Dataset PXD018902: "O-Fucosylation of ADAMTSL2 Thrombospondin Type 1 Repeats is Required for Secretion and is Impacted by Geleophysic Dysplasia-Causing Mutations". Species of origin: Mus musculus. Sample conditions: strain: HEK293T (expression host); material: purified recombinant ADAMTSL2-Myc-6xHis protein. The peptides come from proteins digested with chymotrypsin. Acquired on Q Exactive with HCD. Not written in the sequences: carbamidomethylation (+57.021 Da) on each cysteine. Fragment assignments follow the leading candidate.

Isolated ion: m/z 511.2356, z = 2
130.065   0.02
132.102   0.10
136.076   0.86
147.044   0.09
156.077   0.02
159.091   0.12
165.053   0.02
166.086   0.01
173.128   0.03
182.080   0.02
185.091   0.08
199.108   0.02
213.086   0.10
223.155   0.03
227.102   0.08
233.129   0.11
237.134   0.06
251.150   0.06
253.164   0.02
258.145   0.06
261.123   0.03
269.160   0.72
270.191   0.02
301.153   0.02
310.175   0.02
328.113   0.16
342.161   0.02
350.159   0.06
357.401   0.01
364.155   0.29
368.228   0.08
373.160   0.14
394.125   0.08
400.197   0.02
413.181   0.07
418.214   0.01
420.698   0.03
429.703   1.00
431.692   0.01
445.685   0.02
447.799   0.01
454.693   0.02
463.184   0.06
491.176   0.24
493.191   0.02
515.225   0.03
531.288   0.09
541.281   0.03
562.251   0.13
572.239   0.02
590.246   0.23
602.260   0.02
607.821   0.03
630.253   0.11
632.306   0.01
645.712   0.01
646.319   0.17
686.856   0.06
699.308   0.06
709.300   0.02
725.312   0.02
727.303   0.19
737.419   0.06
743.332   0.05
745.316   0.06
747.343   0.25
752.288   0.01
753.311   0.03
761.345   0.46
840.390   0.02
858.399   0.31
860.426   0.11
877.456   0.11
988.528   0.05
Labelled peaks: y(1) +I 132.102 | y(2) +H 269.160 | y(3) +V 368.228 | y(4) +Y 531.288 | y(5) +D 646.319 | y(6) +D 761.345 | y(7) +P 858.399 | y(7)^2 429.703 | b(2) +YP 261.123 | b(4) +DD 491.176 | b(6) +YV 753.311 | b(7)^2 +H 445.685 | y(2)-H2O 251.150 | y(6)-H2O 743.332 | y(7)-H2O 840.390 | y(7)-H2O^2 420.698 | a(2) 233.129 | a(4) 463.184 | a(6) 725.312 | int PD-CO 185.091 | int PD 213.086 | int VH 237.134 | int PDD 328.113 | int DDY 394.125 | int YVH 400.197 | int DDYV 493.191 | int DYVH 515.225 | int PDDYV 590.246 | int PDDYVH 727.303 | imm. Y 136.076
Peptide: YPDDYVHI
Probability correct: 99%
Runners-up: none in contention
Mods: none
Precursor mass error: +1.4 ppm
Bond coverage: 7 of 7
Source protein: ADAMTS-like protein 2 (Adamtsl2, Q7TSK7)
Location: 136-143
Organism: Mus musculus
Precursor neutral mass: 1020.457 Da
Cleavage: one end was not made by the enzyme
Stretches of unproven order: none